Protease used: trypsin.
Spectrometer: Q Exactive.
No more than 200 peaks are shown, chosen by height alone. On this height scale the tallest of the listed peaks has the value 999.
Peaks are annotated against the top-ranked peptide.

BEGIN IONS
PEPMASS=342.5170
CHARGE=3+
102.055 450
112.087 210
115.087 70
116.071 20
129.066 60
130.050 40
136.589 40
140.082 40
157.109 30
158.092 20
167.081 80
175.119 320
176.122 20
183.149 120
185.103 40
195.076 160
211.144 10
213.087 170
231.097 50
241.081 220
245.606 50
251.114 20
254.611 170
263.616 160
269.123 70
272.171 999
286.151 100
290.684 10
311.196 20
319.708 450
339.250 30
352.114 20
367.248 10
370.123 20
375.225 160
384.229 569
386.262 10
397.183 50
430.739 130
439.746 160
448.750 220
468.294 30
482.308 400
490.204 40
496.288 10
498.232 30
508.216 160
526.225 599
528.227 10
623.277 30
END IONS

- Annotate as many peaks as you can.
  y1	175.119
y2	272.171
y2++	136.589
y4	482.308
y5++	319.708
y6++	384.229
y7++	448.750
y1-H2O	157.109
y1-NH3	158.092
y5-NH3++	311.196
y6-H2O++	375.225
y7-H2O++	439.746
b2-H2O	241.081
b3-H2O	370.123
b4-H2O	526.225
b4-H2O++	263.616
b5-H2O	623.277
a1	102.055
a2	231.097
internal-PL-CO	183.149
internal-PL	211.144
internal-ER	286.151
internal-ERPL	496.288
immonium R-NH3	112.087
y1 13C	176.122

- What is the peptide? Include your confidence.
  * EEERPLPR [confident]

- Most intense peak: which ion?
  The peak at m/z 272.171 belongs to y2, i.e. the last 2 residues (PR), charge 1+.

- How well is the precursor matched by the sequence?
  Taking 342.5173 as the calculated m/z, the error equals -1.0 ppm.

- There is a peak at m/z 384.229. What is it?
  The annotation at m/z 384.229 is y6++, which stands for the last 6 residues (ERPLPR), charge 2+.

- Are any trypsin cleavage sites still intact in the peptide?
  Zero missed sites.